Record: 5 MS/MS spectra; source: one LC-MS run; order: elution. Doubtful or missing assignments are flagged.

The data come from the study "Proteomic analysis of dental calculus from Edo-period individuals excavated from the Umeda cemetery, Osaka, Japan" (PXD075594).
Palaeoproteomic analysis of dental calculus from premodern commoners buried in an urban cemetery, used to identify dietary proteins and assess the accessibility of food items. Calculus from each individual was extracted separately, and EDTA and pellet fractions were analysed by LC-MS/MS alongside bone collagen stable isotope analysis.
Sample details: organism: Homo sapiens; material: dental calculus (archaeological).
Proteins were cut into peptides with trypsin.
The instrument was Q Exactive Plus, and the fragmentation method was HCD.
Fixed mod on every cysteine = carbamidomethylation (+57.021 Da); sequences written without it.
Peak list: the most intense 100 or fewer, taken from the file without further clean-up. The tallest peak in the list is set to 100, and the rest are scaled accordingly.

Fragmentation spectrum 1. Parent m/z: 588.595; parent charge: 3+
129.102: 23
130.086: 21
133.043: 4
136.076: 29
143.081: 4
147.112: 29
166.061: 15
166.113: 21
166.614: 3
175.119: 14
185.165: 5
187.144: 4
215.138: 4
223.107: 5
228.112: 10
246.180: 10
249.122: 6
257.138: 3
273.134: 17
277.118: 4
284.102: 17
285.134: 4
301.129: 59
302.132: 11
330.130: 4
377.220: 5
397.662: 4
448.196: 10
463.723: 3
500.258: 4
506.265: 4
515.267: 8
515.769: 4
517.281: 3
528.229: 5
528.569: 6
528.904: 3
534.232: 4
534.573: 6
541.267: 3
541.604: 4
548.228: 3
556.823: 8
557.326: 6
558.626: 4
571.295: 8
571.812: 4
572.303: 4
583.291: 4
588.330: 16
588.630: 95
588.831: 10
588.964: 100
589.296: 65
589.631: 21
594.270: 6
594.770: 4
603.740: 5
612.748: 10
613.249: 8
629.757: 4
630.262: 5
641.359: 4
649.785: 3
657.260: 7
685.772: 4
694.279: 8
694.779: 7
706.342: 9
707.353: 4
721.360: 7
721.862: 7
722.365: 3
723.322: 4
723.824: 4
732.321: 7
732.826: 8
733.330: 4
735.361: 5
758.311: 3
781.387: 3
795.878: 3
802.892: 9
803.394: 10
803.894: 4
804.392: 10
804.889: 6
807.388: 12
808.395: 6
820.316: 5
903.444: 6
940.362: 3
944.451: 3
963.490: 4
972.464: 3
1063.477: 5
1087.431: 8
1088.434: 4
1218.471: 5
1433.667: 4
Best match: YHFEGGEHTAEEMVK
Assignment confidence: high, 99%
Ion assignments: 129.10 y1-H2O, 130.09 y1-NH3, 136.08 imm Y, 147.11 y1, 246.18 y2, 249.12 int. FE-CO, 257.14 int. HF-CO, 273.13 a2, 277.12 int. FE, 285.13 int. HF, 301.13 b2, 302.13 int. TAE, 330.13 int. AEE, 377.22 y3, 448.20 b3, 463.72 y8-H2O++, 506.27 y4, 594.27 y11++, 594.77 y11++ isotope, 629.76 b11++, 630.26 b11++ isotope, 649.79 y12-H2O++, 694.28 b12++, 694.78 b12++ isotope, 706.34 y6, 723.32 y13-H2O++, 723.82 y13-H2O++ isotope, 732.32 y13++, 732.83 y13++ isotope, 733.33 y13++ 2nd isotope, 807.39 y7, 808.40 y7 isotope, 820.32 b7, 944.45 y8

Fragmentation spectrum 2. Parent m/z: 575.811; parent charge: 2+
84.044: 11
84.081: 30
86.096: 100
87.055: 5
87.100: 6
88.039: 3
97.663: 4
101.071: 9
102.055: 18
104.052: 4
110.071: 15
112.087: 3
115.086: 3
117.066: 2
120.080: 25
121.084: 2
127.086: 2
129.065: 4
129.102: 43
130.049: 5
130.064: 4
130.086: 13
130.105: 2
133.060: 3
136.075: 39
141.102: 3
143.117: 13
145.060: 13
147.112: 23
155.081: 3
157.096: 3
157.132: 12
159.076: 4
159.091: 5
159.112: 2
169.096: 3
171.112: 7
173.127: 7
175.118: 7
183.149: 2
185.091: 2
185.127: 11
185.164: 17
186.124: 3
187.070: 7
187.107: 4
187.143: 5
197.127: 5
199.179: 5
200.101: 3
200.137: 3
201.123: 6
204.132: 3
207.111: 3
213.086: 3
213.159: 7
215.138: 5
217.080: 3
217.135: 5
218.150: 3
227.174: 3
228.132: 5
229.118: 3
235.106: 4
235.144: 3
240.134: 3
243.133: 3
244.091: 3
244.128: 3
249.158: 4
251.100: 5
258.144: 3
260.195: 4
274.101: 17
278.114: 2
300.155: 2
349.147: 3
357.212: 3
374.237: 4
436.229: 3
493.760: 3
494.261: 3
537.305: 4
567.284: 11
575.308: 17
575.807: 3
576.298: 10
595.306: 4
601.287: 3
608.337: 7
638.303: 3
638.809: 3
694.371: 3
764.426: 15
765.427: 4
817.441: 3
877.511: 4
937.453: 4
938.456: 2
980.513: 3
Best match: no peptide assigned

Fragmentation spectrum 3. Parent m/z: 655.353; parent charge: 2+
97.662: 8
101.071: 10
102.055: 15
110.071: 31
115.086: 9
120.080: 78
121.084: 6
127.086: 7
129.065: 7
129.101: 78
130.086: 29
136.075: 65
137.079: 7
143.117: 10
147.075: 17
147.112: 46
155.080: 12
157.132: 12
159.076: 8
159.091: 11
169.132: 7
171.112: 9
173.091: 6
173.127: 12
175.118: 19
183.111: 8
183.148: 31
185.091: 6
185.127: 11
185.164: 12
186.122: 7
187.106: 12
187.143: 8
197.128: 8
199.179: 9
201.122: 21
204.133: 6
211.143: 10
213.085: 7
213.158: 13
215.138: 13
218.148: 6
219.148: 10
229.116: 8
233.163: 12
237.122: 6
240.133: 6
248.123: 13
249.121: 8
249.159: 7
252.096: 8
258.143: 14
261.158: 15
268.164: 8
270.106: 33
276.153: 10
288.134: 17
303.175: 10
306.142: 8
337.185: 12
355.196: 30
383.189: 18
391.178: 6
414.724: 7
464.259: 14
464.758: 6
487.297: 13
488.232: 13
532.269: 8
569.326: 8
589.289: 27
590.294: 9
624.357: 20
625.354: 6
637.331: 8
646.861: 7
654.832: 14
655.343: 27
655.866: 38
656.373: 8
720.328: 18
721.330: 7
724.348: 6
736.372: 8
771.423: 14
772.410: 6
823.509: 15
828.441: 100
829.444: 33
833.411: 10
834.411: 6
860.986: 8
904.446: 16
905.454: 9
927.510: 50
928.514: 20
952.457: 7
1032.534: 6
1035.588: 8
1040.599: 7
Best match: DGPIVGFHAIGAR
Assignment confidence: high, 99%
Ion assignments: 110.07 imm H, 120.08 imm F, 121.08 imm F isotope, 175.12 y1, 252.10 b3-H2O, 268.16 int. GPI, 270.11 b3, 303.18 y3, 355.20 a4, 383.19 b4, 414.72 y8++, 464.26 y9++, 464.76 y9++ isotope, 487.30 y5, 569.33 y11++, 624.36 y6, 771.42 y7, 828.44 y8, 829.44 y8 isotope, 927.51 y9, 928.51 y9 isotope, 1040.60 y10

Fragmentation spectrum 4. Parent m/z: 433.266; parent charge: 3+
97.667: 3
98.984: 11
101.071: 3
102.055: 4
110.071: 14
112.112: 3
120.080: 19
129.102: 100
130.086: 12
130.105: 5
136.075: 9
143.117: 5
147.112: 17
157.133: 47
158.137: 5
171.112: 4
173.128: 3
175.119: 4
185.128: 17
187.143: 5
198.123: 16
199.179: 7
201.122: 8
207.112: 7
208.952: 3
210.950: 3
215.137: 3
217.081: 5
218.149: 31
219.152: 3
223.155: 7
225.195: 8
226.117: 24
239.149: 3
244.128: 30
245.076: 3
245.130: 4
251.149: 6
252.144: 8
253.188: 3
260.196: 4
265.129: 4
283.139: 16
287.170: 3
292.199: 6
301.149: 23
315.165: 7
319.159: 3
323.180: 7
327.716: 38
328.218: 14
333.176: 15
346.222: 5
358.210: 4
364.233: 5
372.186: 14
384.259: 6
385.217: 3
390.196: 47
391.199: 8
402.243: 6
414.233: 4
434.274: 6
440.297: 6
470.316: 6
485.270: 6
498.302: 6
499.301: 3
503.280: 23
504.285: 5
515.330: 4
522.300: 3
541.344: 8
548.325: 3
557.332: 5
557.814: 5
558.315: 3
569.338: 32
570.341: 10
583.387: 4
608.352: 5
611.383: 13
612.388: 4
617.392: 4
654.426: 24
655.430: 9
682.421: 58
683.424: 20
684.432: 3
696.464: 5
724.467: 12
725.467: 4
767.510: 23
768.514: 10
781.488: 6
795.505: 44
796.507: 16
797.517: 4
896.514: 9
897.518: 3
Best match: ALVRELLLGDKA
Assignment confidence: high, 99%
Ion assignments: 102.06 imm E, 157.13 a2, 158.14 a2 isotope, 185.13 b2, 201.12 y2-NH3, 218.15 y2, 219.15 y2 isotope, 252.14 y5++, 301.15 int. GDK, 315.17 y3-H2O, 333.18 y3, 372.19 y4-H2O, 385.22 int. VRE, 390.20 y4, 391.20 y4 isotope, 414.23 int. LGDK, 440.30 b4, 485.27 y5-H2O, 498.30 int. LVRE, 499.30 int. LVRE isotope, 503.28 y5, 504.29 y5 isotope, 541.34 a5, 548.33 y10-H2O++, 557.33 y10++, 569.34 b5, 570.34 b5 isotope, 654.43 a6, 655.43 a6 isotope, 682.42 b6, 683.42 b6 isotope, 684.43 b6 2nd isotope, 767.51 a7, 768.51 a7 isotope, 795.51 b7, 796.51 b7 isotope, 797.52 b7 2nd isotope

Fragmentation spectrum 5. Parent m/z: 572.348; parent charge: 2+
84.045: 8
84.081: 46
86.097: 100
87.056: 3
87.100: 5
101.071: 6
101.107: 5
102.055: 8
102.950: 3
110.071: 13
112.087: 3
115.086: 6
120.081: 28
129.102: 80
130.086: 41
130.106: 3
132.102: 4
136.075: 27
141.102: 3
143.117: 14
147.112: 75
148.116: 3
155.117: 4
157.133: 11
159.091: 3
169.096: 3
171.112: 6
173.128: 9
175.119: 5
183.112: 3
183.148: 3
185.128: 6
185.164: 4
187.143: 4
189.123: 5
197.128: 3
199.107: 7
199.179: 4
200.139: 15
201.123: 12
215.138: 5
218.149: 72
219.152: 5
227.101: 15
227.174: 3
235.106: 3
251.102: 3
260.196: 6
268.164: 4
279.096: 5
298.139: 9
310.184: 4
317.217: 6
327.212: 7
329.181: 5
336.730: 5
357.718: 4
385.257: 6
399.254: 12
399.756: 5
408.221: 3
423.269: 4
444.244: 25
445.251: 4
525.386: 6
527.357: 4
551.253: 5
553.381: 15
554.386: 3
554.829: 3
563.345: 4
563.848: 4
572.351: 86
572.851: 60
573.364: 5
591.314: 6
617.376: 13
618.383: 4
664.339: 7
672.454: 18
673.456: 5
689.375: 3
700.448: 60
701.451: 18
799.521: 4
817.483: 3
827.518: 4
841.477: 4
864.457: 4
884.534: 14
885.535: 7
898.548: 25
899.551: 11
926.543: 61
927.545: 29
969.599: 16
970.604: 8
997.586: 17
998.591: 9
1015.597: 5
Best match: GLRLLFPEAK
Assignment confidence: high, 99%
Ion assignments: 84.05 imm E-H2O, 84.08 imm K-NH3, 86.10 imm L/I, 87.10 imm L/I isotope, 101.11 imm K, 102.06 imm E, 112.09 imm R-NH3, 120.08 imm F, 129.10 y1-H2O, 130.09 y1-NH3, 130.11 y1-H2O isotope, 143.12 a2, 147.11 y1, 148.12 y1 isotope, 171.11 b2, 199.11 int. PE-CO, 199.18 int. LL-CO, 200.14 y2-H2O, 201.12 y2-NH3, 218.15 y2, 219.15 y2 isotope, 227.10 int. PE, 227.17 int. LL, 298.14 int. PEA, 310.18 b3-NH3, 327.21 b3, 329.18 y3-H2O, 399.25 b7++, 399.76 b7++ isotope, 423.27 b4-NH3, 444.24 y4, 445.25 y4 isotope, 525.39 a5, 553.38 b5, 554.39 b5 isotope, 563.35 precursor-H2O++, 563.85 precursor-H2O++ isotope, 591.31 y5, 672.45 a6, 673.46 a6 isotope, 700.45 b6, 701.45 b6 isotope, 817.48 y7, 898.55 a8, 899.55 a8 isotope, 926.54 b8, 927.55 b8 isotope, 997.59 b9, 998.59 b9 isotope